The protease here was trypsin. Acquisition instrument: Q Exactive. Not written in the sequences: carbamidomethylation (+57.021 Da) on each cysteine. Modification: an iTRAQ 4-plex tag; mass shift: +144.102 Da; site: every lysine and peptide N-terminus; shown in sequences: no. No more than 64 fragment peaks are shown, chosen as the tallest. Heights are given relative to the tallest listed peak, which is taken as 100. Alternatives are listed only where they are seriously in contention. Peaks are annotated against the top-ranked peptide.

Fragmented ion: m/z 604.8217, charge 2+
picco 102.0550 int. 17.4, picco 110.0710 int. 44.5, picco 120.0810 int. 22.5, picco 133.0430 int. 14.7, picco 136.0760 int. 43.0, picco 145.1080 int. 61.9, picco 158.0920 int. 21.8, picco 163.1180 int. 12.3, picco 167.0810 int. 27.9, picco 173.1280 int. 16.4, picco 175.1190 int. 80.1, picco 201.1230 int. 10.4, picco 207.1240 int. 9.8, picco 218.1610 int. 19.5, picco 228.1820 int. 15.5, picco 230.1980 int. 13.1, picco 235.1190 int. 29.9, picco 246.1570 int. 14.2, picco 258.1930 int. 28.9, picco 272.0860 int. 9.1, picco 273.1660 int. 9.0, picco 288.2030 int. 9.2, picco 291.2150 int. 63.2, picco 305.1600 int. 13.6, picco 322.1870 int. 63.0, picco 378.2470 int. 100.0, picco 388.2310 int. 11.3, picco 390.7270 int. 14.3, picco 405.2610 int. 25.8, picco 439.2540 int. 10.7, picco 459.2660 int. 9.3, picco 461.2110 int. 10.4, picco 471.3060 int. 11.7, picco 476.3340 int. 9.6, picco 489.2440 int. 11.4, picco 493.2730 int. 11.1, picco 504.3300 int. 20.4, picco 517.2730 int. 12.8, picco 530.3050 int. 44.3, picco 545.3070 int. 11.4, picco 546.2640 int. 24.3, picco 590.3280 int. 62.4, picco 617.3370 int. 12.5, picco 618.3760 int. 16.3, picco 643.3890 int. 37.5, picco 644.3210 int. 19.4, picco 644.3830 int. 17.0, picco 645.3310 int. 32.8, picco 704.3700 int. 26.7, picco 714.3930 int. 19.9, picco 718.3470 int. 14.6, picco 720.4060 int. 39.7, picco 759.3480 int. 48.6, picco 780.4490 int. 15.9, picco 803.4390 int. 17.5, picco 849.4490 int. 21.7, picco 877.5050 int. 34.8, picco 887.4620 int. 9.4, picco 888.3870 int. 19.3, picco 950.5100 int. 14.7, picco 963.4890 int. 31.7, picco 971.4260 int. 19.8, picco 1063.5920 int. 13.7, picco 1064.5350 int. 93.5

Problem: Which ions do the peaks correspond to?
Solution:
175.1190	y1 +R
322.1870	y2 +F
720.4060	y6
849.4490	y7 +E
963.4890	y8 +N
246.1570	b1 +T
489.2440	b3 +NE
546.2640	b4 +G
645.3310	b5 +V
887.4620	b7 +IE
158.0920	y1-NH3
305.1600	y2-NH3
218.1610	a1
617.3370	a5
102.0550	imm E
120.0810	imm F
145.1080	tag ion

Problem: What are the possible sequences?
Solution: TNEGVIEFR
Assignment confidence: 99%
Could also be: none close

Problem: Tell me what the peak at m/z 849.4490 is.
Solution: The signal at m/z 849.4490 corresponds to y7, namely the last 7 residues (EGVIEFR), charge 1+.

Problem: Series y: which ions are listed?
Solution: y1, y2, y6, y7 and y8.